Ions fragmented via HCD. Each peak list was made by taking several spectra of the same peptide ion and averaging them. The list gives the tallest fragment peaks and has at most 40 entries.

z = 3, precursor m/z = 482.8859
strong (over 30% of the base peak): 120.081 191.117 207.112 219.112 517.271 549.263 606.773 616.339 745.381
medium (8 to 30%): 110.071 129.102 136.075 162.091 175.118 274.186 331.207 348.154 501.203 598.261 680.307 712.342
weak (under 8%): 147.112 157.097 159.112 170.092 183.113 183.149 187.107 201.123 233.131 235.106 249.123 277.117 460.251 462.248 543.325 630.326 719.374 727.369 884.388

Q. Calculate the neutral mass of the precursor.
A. 1445.636 Da, which is the difference m/z − 1.00728 multiplied by 3.

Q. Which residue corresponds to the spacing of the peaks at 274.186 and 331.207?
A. The gap equals 57.021 and corresponds to glycine (G), which has a residue mass of 57.021.

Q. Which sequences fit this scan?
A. SFDGRGN(+0.98)YSMGVR (high)

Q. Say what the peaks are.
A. Imm-F 120.081, int GV-CO 129.102, Imm-Y 136.075, int GV 157.097, y(1)+ 175.118, a(2)+ 207.112, b(2)+ 235.106, y(2)+ 274.186, y(3)+ 331.207, y(4)+ 462.248, y(11)-NH3++ 598.261, y(11)++ 606.773, y(12)++ 680.307, y(6)+ 712.342, y(8)+ 884.388

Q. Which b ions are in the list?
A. b2.

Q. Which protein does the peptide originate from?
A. Large ribosomal subunit protein uL5 (rplE, P62399), residues 121 to 133.

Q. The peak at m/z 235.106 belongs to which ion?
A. The signal at m/z 235.106 corresponds to b(2)+, namely the first 2 residues (SF), charge 1+.